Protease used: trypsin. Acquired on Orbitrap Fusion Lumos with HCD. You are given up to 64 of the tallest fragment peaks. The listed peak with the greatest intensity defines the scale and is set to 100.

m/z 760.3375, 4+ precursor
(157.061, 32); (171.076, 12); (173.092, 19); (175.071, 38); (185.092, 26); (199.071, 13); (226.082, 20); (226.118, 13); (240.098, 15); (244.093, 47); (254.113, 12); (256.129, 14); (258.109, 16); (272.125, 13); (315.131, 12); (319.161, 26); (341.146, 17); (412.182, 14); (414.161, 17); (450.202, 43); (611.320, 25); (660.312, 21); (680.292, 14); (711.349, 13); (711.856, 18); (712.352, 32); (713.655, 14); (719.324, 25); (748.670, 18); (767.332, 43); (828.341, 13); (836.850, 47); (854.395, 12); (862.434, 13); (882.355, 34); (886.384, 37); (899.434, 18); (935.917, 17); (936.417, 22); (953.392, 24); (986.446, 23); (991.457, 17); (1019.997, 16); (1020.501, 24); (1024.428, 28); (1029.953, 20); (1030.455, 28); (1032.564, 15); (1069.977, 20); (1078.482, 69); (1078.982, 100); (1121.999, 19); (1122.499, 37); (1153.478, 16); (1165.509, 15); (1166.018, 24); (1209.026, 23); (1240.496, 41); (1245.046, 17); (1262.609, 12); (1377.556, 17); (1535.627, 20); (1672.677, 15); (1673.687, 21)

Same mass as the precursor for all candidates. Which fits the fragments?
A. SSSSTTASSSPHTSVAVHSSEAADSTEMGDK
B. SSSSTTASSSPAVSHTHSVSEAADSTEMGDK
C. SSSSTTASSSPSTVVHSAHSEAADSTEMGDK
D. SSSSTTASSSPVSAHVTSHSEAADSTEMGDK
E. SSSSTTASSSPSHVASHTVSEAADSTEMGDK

Candidate C: SSSSTTASSSPSTVVHSAHSEAADSTEMGDK. Matched b and y ions: 17 for A, 17 for B, 24 for C, 18 for D and 18 for E.

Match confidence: near certain
Interpreted peaks: 157.061 b2-H2O+, 173.092 int(TA), 175.071 b2+, 185.092 int(SP), 244.093 b3-H2O+, 254.113 int(SSP-H2O), 258.109 int(AAD), 272.125 int(SSP), 319.161 y3+, 450.202 y4+, 680.292 y6+, 719.324 y21+++, 767.332 y7+, 828.341 y16-NH3++, 836.850 y16++, 882.355 y8+, 886.384 y17++, 935.917 y18++, 936.417 y18++ M+1, 953.392 y9+, 986.446 y19++, 1024.428 y10+, 1029.953 y20++, 1030.455 y20++ M+1, 1069.977 b23-H2O++, 1078.482 y21++, 1078.982 b23++, 1121.999 y22++, 1122.499 y22++ M+1, 1153.478 y11+, 1165.509 y23++, 1166.018 y23++ M+1, 1209.026 y24++, 1240.496 y12+, 1377.556 y13+, 1535.627 y15+, 1672.677 y16+, 1673.687 y16+ M+1